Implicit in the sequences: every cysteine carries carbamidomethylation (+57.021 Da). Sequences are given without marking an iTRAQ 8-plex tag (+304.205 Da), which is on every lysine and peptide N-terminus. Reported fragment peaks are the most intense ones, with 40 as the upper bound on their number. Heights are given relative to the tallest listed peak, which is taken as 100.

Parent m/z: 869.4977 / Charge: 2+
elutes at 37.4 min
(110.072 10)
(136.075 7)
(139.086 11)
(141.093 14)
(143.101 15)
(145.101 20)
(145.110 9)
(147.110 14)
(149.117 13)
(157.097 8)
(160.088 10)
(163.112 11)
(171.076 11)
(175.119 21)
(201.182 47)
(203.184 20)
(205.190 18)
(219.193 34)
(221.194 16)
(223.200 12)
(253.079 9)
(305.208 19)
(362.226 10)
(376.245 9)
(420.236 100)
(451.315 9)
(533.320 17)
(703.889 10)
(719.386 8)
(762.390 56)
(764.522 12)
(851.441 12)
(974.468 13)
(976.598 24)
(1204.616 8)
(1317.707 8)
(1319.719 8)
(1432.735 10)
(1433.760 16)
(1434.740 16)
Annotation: 764.522 (y4); 976.598 (y6 +PD); 420.236 (b1 +D); 533.320 (b2 +L); 762.390 (b5 +GGD); 974.468 (b7 +PD); 703.889 (b8^2 +K)
Assignment: DLGGDPDKVTI
Estimated probability: 50%
Next best: DLGGDPDKVTL, 50%

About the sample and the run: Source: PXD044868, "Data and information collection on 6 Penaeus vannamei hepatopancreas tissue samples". The sample comes from Penaeus vannamei. Conditions of this sample: material: hepatopancreas; treatment: white spot syndrome virus infection; time: 12 h post infection. The peptides come from proteins digested with trypsin. These spectra were measured on Q Exactive HF.